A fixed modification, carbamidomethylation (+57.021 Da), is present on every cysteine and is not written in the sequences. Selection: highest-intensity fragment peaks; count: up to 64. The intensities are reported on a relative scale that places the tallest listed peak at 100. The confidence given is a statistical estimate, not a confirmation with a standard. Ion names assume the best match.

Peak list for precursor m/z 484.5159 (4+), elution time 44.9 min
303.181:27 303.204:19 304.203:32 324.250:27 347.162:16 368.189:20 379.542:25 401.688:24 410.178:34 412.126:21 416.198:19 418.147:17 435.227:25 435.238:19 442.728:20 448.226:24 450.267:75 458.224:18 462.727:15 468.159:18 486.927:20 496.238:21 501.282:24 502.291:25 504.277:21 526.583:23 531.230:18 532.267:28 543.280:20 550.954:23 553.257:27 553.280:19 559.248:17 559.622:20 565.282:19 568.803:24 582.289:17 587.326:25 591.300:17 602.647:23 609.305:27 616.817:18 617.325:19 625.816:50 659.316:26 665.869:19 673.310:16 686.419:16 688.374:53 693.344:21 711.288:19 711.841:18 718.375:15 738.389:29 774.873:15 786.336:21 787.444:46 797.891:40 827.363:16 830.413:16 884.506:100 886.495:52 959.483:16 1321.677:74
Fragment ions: 303.204 y3, 450.267 y4, 587.326 y5, 688.374 y6, 787.444 y7, 884.506 y8, 625.816 y11^2, 1321.677 y12, 797.891 y14^2, 532.267 y14^3, 565.282 y15^3, 501.282 b4, 616.817 y11-18^2, 448.226 int NHPV, 617.325 y11-18^2 M+1
Possible identities:
- IKVCLADNHPVTHFGVK (confidence 90%)
Mods: only the fixed ones; Molecular formula: C87H139N25O23S; Mass error: +7.7 ppm; Share of listed intensity explained: 37%; Bond coverage: 11 of 16; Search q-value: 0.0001; Residues the ladder does not order: I1-K2, D7-H9, G15-K17

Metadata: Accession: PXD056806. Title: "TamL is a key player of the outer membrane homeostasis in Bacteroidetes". Species: Flavobacterium johnsoniae. Recorded for this sample: medium: CYE medium. Digestion of the proteins employed trypsin. Acquired on timsTOF Pro.